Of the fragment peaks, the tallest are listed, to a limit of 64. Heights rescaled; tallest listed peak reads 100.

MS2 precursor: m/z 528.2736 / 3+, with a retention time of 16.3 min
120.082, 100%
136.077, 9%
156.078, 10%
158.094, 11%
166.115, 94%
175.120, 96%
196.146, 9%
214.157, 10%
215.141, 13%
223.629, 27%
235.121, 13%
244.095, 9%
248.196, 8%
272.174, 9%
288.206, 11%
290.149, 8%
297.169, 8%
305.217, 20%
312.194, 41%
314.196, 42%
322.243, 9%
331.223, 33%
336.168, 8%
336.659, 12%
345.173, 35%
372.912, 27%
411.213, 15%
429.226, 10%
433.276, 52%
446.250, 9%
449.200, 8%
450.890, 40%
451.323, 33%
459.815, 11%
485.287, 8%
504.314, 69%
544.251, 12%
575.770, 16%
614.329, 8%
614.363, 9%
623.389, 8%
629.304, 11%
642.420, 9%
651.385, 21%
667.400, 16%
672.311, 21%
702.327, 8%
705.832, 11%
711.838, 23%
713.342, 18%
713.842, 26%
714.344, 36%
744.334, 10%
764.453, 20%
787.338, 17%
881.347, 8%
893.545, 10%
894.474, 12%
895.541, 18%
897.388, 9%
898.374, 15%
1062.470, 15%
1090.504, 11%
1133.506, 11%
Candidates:
* (+304.21)-QAFQDQDDRR 99%
Modifications: a TMTpro tag on the N-terminus
Formula: C59[13C]7H104N20[15N]2O23
Monoisotopic mass: 1581.7820 Da
Precursor error: +10.7 ppm
Backbone bonds with an ion: 7 of 9
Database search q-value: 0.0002
Precursor neutral mass: 1581.799 Da
Labelled peaks: 120.082 Imm-F, 158.094 y1-NH3, 166.115 y2^2+, 175.120 y1, 223.629 y3^2+, 244.095 int QD, 305.217 whole tag, 314.196 y2-NH3, 331.223 y2, 336.168 y5-H2O^2+, 336.659 y5-NH3^2+, 345.173 y5^2+, 429.226 y3-NH3, 433.276 b1, 446.250 y3, 504.314 b2, 544.251 y4-NH3, 575.770 y9^2+, 623.389 a3, 651.385 b3, 672.311 y5-NH3, 787.338 y6-NH3, 894.474 b5, 1062.470 y8-NH3, 1133.506 y9-NH3

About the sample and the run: The sample was sourced from Mus musculus. Tissue fractions separated on short gels, in-gel trypsin digestion, TMT 18-plex labelling, pooling, basic pH RP offline fractionation, then nano C18 RP LC-MS/MS (90 min) on Orbitrap Exploris 480 in data-dependent HCD mode. Digestion of the proteins employed trypsin. Recorded with HCD fragmentation (instrument: Orbitrap Exploris 480).